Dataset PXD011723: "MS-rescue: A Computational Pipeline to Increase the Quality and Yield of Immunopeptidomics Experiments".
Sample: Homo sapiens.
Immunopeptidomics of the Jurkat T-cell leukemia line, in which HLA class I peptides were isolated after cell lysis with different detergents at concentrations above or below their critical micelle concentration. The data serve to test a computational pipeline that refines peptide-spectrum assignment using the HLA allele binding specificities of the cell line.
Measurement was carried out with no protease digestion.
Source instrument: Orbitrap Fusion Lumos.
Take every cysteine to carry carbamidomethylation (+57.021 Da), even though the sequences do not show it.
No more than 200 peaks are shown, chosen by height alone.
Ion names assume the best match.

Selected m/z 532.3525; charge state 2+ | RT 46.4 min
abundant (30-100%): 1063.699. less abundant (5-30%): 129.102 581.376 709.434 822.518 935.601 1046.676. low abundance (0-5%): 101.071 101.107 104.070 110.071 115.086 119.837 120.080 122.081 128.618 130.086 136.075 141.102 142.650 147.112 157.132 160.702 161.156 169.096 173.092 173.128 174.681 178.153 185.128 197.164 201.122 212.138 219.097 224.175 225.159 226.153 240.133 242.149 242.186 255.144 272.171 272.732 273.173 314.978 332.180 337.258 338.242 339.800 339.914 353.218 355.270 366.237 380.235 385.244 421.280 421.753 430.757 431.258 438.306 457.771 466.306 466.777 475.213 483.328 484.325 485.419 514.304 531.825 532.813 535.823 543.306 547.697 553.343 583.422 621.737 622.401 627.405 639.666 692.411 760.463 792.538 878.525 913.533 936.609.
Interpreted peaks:
272.171  y2
484.325  y4
581.376  y5
709.434  y6
822.518  y7
935.601  y8
242.186  b2
355.270  b3
483.328  b4
792.538  b7
255.144  y2-NH3
692.411  y6-NH3
224.175  b2-H2O
225.159  b2-NH3
337.258  b3-H2O
338.242  b3-NH3
466.306  b4-NH3
101.107  a1
1063.699  prec
101.071  imm(Q)
273.173  y2 isotope
936.609  y8 isotope
Peptide matches:
1. KLLQPLVPR 0.99
Modified residues: none | Molecular formula: C50H90N14O11 | Theoretical neutral mass: 1062.6913 Da | Precursor mass error: -0.8 ppm | Intensity explained: 70% | Bonds covered: 6 of 8 | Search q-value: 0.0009 | From protein: ATP-dependent RNA helicase DDX51 (DDX51, Q8N8A6) | Location: 637-645 | Stretches of unproven order: L6-V7, P8-R9